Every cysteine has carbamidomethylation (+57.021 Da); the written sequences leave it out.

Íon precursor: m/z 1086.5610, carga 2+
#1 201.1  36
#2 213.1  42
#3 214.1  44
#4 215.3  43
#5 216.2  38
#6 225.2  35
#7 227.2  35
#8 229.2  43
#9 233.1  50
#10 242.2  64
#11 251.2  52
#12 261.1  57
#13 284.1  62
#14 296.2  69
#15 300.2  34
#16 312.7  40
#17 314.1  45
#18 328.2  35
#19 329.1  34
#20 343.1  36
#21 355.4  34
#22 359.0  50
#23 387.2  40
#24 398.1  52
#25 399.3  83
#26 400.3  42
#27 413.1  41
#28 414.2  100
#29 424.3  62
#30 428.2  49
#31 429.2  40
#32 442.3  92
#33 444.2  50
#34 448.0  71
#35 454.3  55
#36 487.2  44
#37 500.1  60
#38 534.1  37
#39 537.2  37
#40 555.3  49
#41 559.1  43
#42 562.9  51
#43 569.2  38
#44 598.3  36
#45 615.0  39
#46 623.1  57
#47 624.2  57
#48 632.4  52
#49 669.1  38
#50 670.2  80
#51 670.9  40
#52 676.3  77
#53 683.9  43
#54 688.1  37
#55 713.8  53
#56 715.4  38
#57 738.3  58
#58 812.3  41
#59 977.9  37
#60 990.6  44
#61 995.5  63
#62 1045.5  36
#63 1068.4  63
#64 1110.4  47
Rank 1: KLTVLDAASYDFTAIDDSVK
Match confidence: 99%
Other contenders: none close
Modifications: none
Formula: C97H154N22O34
Calculated mass: 2171.0998 Da
Error: +3.5 ppm
Cleavages seen: 10 of 19
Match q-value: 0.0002
Protein match: Fructosamine deglycase FrlB (frlB, O32157)
Location: 271-290
Organism: Bacillus subtilis
Measured neutral mass: 2171.107 Da
Annotation: a(2) at 214.1, b(2) at 242.2, b(3) at 343.1, b(4) at 442.3, y(4) at 448.0, b(5) at 555.3, b(6) at 670.2, y(6) at 676.3, b(8) at 812.3, y(9) at 995.5, y(10) at 1110.4

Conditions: The sample originates from Bacillus subtilis subsp. subtilis NCIB 3610 = ATCC 6051 = DSM 10. Sample details: strain: NCIB 3610; material: pellicle biofilm cells; time: 28 h. The enzyme used for digestion was trypsin. Method used for fragmentation: HCD. Low-resolution MS/MS; allow 0.5 m/z on fragment masses.